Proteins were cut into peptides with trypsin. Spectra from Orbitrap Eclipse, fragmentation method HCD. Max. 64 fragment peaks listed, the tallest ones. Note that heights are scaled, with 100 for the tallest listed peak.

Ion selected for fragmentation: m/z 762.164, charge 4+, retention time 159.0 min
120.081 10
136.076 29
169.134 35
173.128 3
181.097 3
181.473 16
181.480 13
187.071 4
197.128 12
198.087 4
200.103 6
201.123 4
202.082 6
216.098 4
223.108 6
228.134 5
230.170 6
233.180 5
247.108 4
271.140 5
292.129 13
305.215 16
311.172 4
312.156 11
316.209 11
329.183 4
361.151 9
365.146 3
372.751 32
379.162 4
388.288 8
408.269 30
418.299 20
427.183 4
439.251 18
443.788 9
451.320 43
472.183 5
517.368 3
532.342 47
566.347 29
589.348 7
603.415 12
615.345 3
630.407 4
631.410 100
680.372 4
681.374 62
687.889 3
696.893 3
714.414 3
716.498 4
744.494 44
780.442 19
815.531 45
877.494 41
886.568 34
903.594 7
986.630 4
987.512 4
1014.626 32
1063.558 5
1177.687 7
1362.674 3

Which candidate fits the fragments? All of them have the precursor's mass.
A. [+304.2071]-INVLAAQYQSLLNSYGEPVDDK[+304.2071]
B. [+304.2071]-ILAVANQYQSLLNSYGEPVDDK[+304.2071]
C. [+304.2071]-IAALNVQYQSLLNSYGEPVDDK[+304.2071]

[+304.2071]-INVLAAQYQSLLNSYGEPVDDK[+304.2071] (A).

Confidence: confident
Fragment matches:
| m/z | ion |
|---|---|
| 451.320 | y1 |
| 566.347 | y2 |
| 681.374 | y3 |
| 780.442 | y4 |
| 877.494 | y5 |
| 439.251 | y5^2+ |
| 1063.558 | y7 |
| 418.299 | b1 |
| 532.342 | b2 |
| 631.410 | b3 |
| 744.494 | b4 |
| 815.531 | b5 |
| 886.568 | b6 |
| 1014.626 | b7 |
| 1177.687 | b8 |
| 603.415 | a3 |
| 716.498 | a4 |
| 986.630 | a7 |
| 169.134 | int PV-CO |
| 173.128 | int SL-CO |
| 187.071 | int GE |
| 197.128 | int PV |
| 198.087 | int QS-H2O |
| 200.103 | int AQ |
| 201.123 | int SL |
| 202.082 | int NS |
| 216.098 | int QS |
| 228.134 | int LN |
| 271.140 | int AAQ |
| 292.129 | int QY |
| 311.172 | int QSL-H2O |
| 312.156 | int PVD |
| 329.183 | int QSL |
| 361.151 | int YQS-H2O |
| 365.146 | int NSY |
| 379.162 | int YQS |
| 427.183 | int PVDD |
| 136.076 | Imm-Y |
| 305.215 | tag ion |